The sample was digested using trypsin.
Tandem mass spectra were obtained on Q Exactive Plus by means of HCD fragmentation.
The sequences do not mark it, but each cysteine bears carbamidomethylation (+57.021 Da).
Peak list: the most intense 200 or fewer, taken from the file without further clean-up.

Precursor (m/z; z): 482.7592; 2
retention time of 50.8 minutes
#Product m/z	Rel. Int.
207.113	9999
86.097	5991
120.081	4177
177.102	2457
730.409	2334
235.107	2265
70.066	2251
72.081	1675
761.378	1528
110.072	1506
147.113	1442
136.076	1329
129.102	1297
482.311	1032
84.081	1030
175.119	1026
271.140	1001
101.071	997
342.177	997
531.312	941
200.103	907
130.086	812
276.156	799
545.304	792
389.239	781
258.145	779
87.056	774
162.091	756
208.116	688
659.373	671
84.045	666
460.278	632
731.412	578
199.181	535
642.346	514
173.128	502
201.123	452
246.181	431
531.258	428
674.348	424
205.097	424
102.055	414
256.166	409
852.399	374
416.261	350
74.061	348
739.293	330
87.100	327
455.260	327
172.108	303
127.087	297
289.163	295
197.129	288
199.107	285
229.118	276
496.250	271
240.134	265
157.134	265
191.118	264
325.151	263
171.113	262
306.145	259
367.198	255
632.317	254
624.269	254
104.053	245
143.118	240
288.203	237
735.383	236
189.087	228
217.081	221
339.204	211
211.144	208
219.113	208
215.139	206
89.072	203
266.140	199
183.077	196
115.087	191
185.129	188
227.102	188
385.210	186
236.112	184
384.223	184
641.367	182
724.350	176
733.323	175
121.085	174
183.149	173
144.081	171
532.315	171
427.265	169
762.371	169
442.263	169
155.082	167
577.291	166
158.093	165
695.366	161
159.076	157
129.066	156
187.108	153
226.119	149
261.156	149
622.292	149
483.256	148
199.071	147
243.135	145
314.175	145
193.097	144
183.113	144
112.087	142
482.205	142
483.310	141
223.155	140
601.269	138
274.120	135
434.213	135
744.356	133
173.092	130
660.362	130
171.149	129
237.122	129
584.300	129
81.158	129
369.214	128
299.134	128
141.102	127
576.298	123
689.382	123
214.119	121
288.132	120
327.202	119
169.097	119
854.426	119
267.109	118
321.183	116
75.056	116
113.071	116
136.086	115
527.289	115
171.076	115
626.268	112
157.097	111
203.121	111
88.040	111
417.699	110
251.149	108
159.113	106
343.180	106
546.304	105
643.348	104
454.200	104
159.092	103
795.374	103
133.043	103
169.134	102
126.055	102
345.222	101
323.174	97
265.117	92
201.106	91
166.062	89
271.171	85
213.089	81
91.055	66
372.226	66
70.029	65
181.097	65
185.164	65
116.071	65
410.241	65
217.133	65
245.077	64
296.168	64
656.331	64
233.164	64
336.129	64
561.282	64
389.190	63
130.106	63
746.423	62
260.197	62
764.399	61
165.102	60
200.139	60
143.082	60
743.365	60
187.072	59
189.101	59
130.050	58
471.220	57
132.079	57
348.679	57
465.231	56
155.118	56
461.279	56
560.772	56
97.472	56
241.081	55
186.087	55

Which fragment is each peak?
y1 = 147.113 | y2 = 276.156 | y3 = 389.239 | y4 = 460.278 | y5 = 531.312 | y6 = 659.373 | y7 = 730.409 | b2 = 235.107 | b3 = 306.145 | y1-H2O = 129.102 | y1-NH3 = 130.086 | y2-H2O = 258.145 | y4-H2O = 442.263 | y6-H2O = 641.367 | y6-NH3 = 642.346 | y6-H2O²⁺ = 321.183 | b3-H2O = 288.132 | a2 = 207.113 | internal-AA-CO = 115.087 | internal-AA = 143.082 | internal-AI-CO = 157.134 | internal-AQ-CO = 172.108 | internal-AI = 185.129 | internal-FA-CO = 191.118 | internal-AQ = 200.103 | internal-IE-CO = 215.139 | internal-FA = 219.113 | internal-IE = 243.135 | internal-AAI = 256.166 | internal-AQA = 271.140 | internal-AQAA = 342.177 | internal-QAAI = 384.223 | internal-AAIE = 385.210 | imm E-H2O = 84.045 | imm K-NH3 = 84.081 | imm L/I = 86.097 | imm Q = 101.071 | imm E = 102.055 | imm F = 120.081 | imm L/I isotope = 87.100 | imm F isotope = 121.085 | y1-H2O isotope = 130.106 | internal-AQ isotope = 201.106 | a2 isotope = 208.116 | b2 isotope = 236.112 | internal-AQAA isotope = 343.180 | y4 isotope = 461.279 | y5 isotope = 532.315 | y6-NH3 isotope = 643.348 | y7 isotope = 731.412

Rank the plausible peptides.
  SFAQAAIEK | 99%
Probable co-eluting peptide: GFSEEQLR/2 at m/z 483.24, with y1 = 175.119 | b2 = 205.097 | y2 = 288.203 | y3 = 416.261 | y4 = 545.304 | y5 = 674.348 | y6 = 761.378